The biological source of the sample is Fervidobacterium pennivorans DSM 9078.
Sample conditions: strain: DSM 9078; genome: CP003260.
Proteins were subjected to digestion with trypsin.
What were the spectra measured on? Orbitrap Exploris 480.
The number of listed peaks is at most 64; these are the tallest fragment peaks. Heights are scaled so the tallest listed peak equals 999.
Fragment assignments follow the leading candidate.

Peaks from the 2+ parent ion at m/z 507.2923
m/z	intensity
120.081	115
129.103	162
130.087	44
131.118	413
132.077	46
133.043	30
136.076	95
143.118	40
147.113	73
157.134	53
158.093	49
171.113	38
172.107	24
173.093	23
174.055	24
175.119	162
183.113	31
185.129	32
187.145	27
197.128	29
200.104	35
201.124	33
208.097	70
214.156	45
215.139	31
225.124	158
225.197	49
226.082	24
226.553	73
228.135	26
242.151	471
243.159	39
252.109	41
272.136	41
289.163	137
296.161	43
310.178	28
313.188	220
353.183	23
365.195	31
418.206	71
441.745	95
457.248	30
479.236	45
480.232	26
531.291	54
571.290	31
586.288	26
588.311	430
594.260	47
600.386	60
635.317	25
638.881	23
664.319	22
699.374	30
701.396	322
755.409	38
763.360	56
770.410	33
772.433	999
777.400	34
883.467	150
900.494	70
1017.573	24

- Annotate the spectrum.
  * 143.118 = int(LG-CO)
* 157.134 = int(AL-CO)
* 158.093 = y1-NH3
* 171.113 = int(LG)
* 172.107 = int(QA-CO)
* 175.119 = y1
* 185.129 = int(AL)
* 200.104 = int(QA)
* 214.156 = a2
* 225.124 = b2-NH3
* 242.151 = b2
* 272.136 = y2-NH3
* 289.163 = y2
* 296.161 = b3-NH3
* 313.188 = b3
* 418.206 = y3
* 441.745 = y8-H2O^2+
* 531.291 = y4
* 571.290 = y5-NH3
* 588.311 = y5
* 701.396 = y6
* 755.409 = y7-NH3
* 772.433 = y7
* 883.467 = y8-NH3
* 900.494 = y8

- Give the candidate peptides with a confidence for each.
  LQALGLENR
ID confidence: 0.99